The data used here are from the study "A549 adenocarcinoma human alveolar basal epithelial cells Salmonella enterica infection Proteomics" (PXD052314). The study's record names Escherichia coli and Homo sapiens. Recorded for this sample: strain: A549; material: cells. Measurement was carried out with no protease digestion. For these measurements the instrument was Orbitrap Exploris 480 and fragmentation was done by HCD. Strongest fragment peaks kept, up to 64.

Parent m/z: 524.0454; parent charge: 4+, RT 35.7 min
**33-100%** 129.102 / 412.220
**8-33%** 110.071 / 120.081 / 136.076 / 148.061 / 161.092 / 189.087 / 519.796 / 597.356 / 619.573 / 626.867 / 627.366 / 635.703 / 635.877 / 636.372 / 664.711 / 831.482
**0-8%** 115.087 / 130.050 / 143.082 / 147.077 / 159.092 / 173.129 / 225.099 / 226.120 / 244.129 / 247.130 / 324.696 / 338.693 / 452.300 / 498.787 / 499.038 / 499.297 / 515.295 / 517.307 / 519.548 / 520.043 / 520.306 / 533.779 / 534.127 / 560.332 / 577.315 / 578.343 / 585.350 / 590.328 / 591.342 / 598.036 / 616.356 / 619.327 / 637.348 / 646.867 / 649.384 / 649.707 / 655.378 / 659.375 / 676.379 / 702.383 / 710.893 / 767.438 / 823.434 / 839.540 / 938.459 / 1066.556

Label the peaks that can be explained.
{"y1": 148.061, "y2": 247.130, "y6": 823.434, "y6++": 412.220, "y7": 938.459, "y8": 1066.556, "y8++": 533.779, "y9++": 590.328, "y10++": 646.867, "y11++": 710.893, "y12++": 767.438, "y13++": 831.482, "y14+++": 597.356, "y15+++": 635.703, "y16+++": 664.711, "y16++++": 498.787, "b2": 189.087, "b11++": 635.877, "b15+++": 616.356, "y1-H2O": 130.050, "y11-NH3++": 702.383, "b6-H2O": 655.378, "b11-H2O++": 626.867, "b11-NH3++": 627.366, "a2": 161.092, "precursor-H2O++++": 519.548, "precursor-NH3++++": 519.796, "internal DK": 244.129, "internal YREK": 577.315, "Y immonium": 136.076, "y16++++ 13C": 499.038, "precursor-NH3++++ 13C": 520.043}

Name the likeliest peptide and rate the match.
TSDKKLQLIKDYREKVE (99%)